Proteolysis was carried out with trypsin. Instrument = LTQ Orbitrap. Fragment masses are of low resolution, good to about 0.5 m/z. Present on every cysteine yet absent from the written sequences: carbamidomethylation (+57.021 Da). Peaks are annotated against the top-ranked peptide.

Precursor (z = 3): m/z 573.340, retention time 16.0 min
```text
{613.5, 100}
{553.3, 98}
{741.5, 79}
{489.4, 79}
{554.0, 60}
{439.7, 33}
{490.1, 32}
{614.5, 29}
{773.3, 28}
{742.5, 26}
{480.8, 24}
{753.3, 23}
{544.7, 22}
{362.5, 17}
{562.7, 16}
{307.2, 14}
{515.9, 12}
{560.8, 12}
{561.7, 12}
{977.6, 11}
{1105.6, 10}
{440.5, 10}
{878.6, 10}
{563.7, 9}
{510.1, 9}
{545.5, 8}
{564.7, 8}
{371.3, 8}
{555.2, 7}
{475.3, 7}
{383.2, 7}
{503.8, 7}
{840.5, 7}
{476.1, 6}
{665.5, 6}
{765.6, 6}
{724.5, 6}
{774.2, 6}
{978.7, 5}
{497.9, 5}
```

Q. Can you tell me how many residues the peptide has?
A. 15 residues.

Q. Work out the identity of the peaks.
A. y5^2 at 307.2, y6^2 at 371.3, b7^2 at 383.2, b8^2 at 439.7, b9^2 at 489.4, b10-18^2 or b10-17^2 at 544.7, b10^2 at 553.3, y5 at 613.5, y5 M+1 at 614.5, y6 at 741.5, y6 M+1 at 742.5, y13^2 at 753.3, b7 at 765.6, y7 at 840.5, b8 at 878.6, b9 at 977.6, b9 M+1 at 978.7, b10 at 1105.6

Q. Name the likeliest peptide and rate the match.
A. VNGRPLQLVQPEVLR [almost certain]

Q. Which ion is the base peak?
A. Identity of m/z 613.5: y5 - the last 5 residues (PEVLR), charge 1+.

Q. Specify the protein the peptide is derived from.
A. 40S ribosomal protein S16 (LEL_02324, A0A162KRN6, Akanthomyces lecanii), residues 30 to 44.

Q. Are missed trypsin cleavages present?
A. None were missed.

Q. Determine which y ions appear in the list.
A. y5, y6, y7 and y13.